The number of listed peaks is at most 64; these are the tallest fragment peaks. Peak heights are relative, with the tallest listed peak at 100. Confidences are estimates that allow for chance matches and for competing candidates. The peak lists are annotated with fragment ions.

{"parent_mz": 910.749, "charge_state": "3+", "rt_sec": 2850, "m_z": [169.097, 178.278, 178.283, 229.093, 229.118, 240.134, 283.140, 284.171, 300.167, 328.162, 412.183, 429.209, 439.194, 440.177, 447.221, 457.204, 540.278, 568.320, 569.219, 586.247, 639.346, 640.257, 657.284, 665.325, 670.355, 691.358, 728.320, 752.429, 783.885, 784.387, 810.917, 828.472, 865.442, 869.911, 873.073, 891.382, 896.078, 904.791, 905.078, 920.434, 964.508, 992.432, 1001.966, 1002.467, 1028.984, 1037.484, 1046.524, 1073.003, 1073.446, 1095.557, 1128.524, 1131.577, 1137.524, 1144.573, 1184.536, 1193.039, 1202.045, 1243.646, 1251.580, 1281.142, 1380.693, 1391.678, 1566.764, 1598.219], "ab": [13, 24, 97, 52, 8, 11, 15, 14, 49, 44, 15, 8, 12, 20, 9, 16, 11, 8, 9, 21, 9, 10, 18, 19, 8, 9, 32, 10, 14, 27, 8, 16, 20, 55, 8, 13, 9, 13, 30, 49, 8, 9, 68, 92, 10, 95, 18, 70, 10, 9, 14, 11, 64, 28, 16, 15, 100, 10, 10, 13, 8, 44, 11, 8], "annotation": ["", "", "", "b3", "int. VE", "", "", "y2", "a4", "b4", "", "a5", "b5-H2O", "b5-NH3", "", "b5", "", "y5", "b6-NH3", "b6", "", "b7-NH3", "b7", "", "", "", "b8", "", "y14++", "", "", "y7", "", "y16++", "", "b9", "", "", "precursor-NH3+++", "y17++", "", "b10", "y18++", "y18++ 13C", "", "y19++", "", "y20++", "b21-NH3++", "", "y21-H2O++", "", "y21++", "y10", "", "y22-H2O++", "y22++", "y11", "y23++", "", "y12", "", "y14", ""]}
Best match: GGNVEEAAYTGDGEHVNSDFLNGLHK - firm
Mods: none | Formula: C116H172N34O43 | Theoretical neutral mass: 2729.2318 Da | Share of listed intensity explained: 70% | Cleavages seen: 15 of 25 | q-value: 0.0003 | Species: Bacillus subtilis | Neutral mass: 2729.225 Da

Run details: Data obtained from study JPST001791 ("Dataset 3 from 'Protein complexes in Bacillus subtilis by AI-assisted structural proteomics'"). Sample organism: Bacillus subtilis subsp. subtilis str. 168. In-cell crosslinking mass spectrometry with the cleavable crosslinker DSSO was used to map protein-protein interactions in Bacillus subtilis. For this dataset the soluble proteome of crosslinked cells was separated by protein size exclusion chromatography into pools, each digested, with crosslinked peptides enriched and fractionated by cation exchange and peptide size exclusion chromatography before LC-MS; results were used to validate AlphaFold-Multimer models. Recorded for this sample: strain: 168; material: cells, soluble proteome; treatment: in-cell crosslinking with DSSO; extract: crosslinked peptides enriched by cation exchange and size exclusion chromatography. Enzyme used for proteolysis: trypsin. MS used: Orbitrap Fusion Lumos.